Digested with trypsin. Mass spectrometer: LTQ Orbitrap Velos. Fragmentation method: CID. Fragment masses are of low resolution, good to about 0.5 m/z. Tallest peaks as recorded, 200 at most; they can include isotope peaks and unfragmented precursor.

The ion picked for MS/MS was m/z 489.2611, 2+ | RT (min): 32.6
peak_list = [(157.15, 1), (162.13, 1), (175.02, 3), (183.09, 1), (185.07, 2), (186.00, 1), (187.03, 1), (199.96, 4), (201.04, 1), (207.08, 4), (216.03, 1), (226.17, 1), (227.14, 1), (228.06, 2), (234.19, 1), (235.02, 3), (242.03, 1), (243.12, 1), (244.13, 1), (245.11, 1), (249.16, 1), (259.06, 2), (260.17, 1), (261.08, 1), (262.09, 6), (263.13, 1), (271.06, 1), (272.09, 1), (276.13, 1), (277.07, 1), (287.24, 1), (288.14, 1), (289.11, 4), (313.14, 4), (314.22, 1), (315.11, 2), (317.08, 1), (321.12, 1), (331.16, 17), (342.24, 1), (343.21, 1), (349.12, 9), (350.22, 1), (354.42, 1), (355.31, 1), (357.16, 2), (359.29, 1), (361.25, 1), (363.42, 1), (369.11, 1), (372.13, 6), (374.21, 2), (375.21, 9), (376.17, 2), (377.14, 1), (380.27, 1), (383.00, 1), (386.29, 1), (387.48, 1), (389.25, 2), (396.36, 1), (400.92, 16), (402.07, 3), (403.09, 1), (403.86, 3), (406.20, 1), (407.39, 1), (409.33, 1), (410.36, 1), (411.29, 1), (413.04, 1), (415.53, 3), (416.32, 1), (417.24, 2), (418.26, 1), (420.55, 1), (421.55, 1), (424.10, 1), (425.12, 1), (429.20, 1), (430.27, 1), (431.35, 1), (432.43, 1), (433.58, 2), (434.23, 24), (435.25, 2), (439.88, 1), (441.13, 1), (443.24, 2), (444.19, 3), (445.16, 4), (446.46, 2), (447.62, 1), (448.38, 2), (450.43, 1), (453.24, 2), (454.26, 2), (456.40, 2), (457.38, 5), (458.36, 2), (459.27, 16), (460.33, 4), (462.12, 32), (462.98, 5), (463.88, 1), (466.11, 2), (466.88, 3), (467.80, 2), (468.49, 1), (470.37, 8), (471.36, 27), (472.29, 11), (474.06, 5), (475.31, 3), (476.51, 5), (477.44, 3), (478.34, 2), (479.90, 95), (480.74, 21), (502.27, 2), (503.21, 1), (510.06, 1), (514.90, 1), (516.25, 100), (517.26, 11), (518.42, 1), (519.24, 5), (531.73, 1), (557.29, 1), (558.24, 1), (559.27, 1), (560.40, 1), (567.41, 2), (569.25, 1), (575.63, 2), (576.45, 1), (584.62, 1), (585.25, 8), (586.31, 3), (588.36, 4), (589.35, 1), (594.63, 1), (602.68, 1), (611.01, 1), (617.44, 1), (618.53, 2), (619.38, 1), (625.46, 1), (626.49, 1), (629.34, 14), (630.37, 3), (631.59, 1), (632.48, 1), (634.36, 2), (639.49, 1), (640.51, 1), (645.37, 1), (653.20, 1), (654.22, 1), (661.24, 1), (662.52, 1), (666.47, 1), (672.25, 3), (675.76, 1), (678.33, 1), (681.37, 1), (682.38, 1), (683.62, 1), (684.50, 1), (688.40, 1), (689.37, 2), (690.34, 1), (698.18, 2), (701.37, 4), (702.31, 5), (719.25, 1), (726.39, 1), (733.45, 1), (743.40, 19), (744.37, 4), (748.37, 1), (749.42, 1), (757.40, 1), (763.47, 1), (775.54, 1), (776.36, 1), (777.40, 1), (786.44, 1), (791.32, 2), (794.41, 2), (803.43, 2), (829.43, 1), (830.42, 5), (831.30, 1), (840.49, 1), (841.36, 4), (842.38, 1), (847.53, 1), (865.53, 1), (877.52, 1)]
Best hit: FSNIGGLNR
Estimated probability: 99%
Chemical formula: C42H68N14O13; Calculated mass: 976.5090 Da; Mass error: -1.4 ppm; Backbone bonds with an ion: 7 of 8; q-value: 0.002; Residues the ladder does not order: G6-L7
Peak identities: y1 = 175.02; a2 = 207.08; b2 = 235.02; y2 = 289.11; b3-H2O = 331.16; b3 = 349.12; b3 iso1 = 350.22; a4 = 434.23; b4-H2O = 444.19; b4-NH3 = 445.16; y4 = 459.27; y4 iso1 = 460.33; b4 = 462.12; b4 iso1 = 462.98; parent-H2O²⁺ = 479.90; b5-NH3 = 502.27; b5-NH3 iso1 = 503.21; y5 = 516.25; y5 iso1 = 517.26; b5 = 519.24; y6 = 629.34; y6 iso1 = 630.37; b7-NH3 = 672.25; y7 = 743.40; y7 iso1 = 744.37; y8 = 830.42; y8 iso1 = 831.30